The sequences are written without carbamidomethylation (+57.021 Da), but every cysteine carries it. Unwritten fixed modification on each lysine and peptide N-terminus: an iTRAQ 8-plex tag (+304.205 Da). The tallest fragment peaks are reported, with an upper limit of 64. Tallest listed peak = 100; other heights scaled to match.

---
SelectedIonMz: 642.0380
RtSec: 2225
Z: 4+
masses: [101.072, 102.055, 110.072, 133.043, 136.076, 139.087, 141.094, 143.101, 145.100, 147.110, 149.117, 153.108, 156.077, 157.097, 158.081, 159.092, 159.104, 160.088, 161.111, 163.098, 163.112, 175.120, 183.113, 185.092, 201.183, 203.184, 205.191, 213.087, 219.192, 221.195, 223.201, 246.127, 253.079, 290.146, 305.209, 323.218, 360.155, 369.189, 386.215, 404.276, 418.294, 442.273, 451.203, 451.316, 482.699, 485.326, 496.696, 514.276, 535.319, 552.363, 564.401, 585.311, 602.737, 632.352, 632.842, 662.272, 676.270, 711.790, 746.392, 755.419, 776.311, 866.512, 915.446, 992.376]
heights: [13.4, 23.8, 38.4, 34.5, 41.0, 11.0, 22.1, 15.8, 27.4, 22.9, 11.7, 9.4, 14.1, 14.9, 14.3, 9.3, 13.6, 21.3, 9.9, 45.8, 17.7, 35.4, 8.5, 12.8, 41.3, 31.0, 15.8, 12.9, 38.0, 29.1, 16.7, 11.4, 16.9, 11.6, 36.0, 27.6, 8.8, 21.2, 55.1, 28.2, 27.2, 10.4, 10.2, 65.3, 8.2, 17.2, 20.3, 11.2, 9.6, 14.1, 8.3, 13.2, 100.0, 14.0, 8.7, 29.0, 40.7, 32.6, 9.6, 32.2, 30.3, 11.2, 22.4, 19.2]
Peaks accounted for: 602.737 -> b(7)++, 386.215 -> y(4)+, 676.270 -> b(8)++, 110.072 -> H immonium, 175.120 -> y(1)+, 133.043 -> C(cam) immonium, 711.790 -> b(9)++, 755.419 -> y(8)+, 776.311 -> b(10)++, 102.055 -> E immonium, 915.446 -> y(9)+, 369.189 -> y(4)-NH3+, 496.696 -> b(5)++, 992.376 -> b(5)+, 101.072 -> Q immonium, 585.311 -> y(6)+, 514.276 -> y(5)+, 442.273 -> b(1)+, 360.155 -> int. PDF
First choice: HDDCCPDFAEVCLGAQPGGR (99%)
Mods: only the fixed ones
Theoretical neutral mass: 2564.1149 Da
Error: +3.1 ppm
Intensity explained: 39%
Cleavages seen: 12 of 19
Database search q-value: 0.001
Protein: SMB domain-containing protein (C7M84_007114, A0A3R7STI2)
Position in protein: 112-131
Residues the ladder does not order: D2-C5, P6-D7, L13-G14, P17-G19

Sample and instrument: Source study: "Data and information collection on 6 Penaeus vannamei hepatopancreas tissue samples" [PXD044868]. The origin of the sample is Penaeus vannamei. Experimental condition: material: hepatopancreas; treatment: white spot syndrome virus infection; time: 12 h post infection. Protein digestion was performed with trypsin. The peptides were measured on Q Exactive HF.